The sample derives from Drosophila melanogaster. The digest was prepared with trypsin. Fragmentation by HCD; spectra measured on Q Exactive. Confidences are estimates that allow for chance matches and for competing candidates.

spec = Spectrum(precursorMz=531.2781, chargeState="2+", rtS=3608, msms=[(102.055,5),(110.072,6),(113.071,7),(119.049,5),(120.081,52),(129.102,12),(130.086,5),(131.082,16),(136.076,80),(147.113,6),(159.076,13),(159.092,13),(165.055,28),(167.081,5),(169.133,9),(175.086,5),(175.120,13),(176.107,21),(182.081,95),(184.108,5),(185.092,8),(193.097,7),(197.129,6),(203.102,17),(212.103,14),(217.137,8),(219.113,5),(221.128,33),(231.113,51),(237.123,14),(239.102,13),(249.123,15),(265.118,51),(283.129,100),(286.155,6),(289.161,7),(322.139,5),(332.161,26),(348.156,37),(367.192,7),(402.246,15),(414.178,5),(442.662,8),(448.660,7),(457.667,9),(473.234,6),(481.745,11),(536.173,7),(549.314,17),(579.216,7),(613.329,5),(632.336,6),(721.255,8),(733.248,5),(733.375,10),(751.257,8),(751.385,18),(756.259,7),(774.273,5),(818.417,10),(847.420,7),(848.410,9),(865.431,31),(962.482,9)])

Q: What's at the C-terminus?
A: Arginine, i.e. R.

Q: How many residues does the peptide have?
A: The peptide is 8 residues long.

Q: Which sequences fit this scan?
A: VPNW(ox)FLNR [strong]

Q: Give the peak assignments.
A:
120.08 → immonium F
159.09 → immonium W
169.13 → a2
175.12 → y1
197.13 → b2
289.16 → y2
402.25 → y3
414.18 → int. PNW(ox)
473.23 → y7-NH3²⁺
481.75 → y7²⁺
549.31 → y4
751.39 → y5
848.41 → y6-NH3
865.43 → y6
962.48 → y7